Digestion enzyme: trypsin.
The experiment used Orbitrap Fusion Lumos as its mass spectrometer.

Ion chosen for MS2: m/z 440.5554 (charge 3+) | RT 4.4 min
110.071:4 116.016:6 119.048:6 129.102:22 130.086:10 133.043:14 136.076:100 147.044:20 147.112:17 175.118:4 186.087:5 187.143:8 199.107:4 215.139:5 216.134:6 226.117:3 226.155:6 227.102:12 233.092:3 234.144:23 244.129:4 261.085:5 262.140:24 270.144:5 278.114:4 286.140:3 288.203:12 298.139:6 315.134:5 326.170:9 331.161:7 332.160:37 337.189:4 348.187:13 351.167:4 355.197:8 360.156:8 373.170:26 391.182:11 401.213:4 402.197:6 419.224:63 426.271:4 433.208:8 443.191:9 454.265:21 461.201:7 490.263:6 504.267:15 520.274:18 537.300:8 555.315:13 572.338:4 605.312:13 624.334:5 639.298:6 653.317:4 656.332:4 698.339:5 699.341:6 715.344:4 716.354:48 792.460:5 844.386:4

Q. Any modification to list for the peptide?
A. Yes. Modification list: carbamidomethylation on C6.

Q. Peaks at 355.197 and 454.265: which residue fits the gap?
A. The gap equals 99.068 and corresponds to valine (V), which has a residue mass of 99.068.

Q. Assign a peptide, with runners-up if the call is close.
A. KPEVTC[Carbamidomethyl]TLEDK, probability 99%

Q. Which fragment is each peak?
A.
129.102 y1-H2O
130.086 y1-NH3
133.043 C(cam) immonium
147.112 y1
226.155 b2
244.129 y2-H2O
262.140 y2
326.170 int(PEV)
337.189 b3-H2O
355.197 b3
373.170 y3-H2O
391.182 y3
426.271 a4
454.265 b4
504.267 y4
537.300 b5-H2O
555.315 b5
605.312 y5
715.344 b6

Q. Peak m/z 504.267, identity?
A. Assignment for m/z 504.267: y4, i.e. the last 4 residues (LEDK), charge 1+.

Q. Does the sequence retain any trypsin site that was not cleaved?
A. None were missed.

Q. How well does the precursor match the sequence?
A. Compared with the calculated m/z (440.5552), the error amounts to +0.4 ppm.

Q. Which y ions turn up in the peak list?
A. y1, y2, y3, y4 and y5.